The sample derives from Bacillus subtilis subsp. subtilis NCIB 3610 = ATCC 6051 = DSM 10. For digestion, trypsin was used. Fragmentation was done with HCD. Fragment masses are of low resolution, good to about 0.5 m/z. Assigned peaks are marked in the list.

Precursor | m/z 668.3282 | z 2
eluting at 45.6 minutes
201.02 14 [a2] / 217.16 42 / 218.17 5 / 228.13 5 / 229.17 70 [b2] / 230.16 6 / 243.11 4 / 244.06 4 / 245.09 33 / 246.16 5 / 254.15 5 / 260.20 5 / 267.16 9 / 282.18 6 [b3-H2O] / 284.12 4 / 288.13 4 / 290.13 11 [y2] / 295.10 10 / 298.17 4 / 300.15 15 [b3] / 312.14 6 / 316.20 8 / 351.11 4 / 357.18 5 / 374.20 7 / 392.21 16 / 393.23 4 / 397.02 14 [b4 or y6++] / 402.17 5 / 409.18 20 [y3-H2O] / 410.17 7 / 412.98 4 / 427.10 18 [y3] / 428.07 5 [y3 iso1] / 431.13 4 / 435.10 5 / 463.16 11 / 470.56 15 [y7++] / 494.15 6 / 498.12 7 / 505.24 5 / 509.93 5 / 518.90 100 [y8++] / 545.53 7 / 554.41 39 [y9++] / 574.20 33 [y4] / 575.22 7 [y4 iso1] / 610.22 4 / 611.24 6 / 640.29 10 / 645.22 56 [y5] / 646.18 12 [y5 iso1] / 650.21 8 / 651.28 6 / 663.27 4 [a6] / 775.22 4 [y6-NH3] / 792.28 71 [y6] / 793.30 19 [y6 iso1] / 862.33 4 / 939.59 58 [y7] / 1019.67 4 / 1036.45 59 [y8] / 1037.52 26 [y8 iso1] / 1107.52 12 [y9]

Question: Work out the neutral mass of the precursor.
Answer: The neutral mass is 1334.642 Da, from (m/z − 1.00728) × 2.

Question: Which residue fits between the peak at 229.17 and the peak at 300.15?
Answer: The spacing of 70.98 matches alanine (A), whose residue mass is 71.04.

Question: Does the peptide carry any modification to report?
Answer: No, there is none to report.

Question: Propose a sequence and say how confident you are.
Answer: LDAPFFAFHDR
Confidence: confident, 99%

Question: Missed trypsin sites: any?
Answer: Count: 0.

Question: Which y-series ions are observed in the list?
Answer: y2, y3, y4, y5, y6, y7, y8 and y9.

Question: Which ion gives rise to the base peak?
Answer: The peak at m/z 518.90 belongs to y8++, i.e. the last 8 residues (PFFAFHDR), charge 2+.

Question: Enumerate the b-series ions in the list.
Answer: b2 and b3.